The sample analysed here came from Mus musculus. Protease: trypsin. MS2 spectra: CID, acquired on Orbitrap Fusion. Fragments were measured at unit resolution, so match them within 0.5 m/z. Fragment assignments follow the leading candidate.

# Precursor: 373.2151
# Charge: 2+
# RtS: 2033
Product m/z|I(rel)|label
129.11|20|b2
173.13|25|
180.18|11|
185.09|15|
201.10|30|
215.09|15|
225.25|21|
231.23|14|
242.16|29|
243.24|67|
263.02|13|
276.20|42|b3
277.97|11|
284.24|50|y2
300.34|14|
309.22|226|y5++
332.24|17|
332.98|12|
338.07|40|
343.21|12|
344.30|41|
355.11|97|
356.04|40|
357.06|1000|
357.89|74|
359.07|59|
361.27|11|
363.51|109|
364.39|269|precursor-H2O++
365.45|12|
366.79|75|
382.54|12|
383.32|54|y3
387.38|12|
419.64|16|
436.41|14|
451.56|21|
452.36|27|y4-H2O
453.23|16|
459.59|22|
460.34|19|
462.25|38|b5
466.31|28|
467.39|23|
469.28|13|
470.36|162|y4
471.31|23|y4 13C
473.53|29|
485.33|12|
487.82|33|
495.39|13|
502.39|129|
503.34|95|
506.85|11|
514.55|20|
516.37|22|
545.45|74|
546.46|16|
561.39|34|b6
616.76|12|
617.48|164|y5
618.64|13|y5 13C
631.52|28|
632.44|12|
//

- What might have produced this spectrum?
  GAFSVVR[Label:13C(6)15N(4)]
Posterior probability: 99%

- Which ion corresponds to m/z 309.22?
  m/z 309.22 is identified as y5++, representing the last 5 residues (FSVVR), charge 2+.

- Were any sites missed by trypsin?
  None were missed.